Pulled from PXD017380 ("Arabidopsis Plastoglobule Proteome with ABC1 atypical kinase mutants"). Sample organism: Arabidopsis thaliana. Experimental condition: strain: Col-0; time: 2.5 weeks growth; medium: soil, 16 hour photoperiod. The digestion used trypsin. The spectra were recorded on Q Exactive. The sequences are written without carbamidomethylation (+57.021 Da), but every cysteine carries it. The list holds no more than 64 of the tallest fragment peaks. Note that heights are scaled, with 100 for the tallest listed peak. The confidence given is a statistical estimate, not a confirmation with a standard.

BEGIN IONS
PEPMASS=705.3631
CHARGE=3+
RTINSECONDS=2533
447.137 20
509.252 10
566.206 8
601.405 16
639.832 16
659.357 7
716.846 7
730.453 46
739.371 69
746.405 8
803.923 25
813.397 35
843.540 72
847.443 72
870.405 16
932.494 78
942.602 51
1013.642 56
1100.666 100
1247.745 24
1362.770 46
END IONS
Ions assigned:
- 601.405: y6
- 730.453: y7
- 843.540: y8
- 942.602: y9
- 1013.642: y10
- 1100.666: y11
- 1247.745: y12
- 1362.770: y13
- 746.405: y14²⁺
- 803.923: y15²⁺
- 847.443: y16²⁺
- 932.494: y18²⁺
- 447.137: internal SDED
Assignment: SYGLSDEDFSAVIEALKAAK (prob. 99%)
Modified residues: none; Molecular formula: C94H148N22O33; Calculated monoisotopic mass: 2113.0579 Da; Precursor error: +4.5 ppm; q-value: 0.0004